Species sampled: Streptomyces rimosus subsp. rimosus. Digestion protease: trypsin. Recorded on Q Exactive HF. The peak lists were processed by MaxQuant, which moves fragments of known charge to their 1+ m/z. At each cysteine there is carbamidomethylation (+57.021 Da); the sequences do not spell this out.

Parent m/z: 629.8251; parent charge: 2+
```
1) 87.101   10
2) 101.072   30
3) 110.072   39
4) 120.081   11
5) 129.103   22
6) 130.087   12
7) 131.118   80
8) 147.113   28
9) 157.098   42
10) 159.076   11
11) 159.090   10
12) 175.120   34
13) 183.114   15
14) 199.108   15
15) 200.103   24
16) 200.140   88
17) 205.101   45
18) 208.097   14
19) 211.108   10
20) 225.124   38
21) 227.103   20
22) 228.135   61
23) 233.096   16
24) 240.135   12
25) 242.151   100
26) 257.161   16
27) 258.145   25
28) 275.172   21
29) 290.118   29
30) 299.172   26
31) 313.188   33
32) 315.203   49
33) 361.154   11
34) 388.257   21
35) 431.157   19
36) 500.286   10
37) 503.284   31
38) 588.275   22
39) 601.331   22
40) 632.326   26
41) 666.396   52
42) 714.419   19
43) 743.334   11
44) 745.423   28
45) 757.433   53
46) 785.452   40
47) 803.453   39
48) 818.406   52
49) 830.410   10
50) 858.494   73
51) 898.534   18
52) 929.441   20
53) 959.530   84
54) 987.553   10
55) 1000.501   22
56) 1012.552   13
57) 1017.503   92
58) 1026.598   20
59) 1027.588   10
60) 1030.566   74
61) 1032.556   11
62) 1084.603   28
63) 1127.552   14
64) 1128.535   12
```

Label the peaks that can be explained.
y1 (147.113), y2 (275.172), y3 (388.257), y4 (503.284), y5 (632.326), y6 (818.406), y8 (1017.503), b2 (242.151), b3 (313.188), y1-H2O (129.103), y1-NH3 (130.087), y2-H2O (257.161), y2-NH3 (258.145), y7-NH3 (929.441), y9-H2O (1127.552), y9-NH3 (1128.535), b2-NH3 (225.124), int. WED (431.157), Q immonium (101.072), W immonium (159.090)

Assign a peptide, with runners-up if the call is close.
LQAQWEDIQK (almost certain, 99%)

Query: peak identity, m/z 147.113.
m/z 147.113: y1, the last residue (K), charge 1+.

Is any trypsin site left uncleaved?
None were missed.

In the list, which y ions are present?
y1, y2, y3, y4, y5, y6 and y8.

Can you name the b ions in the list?
b2 and b3.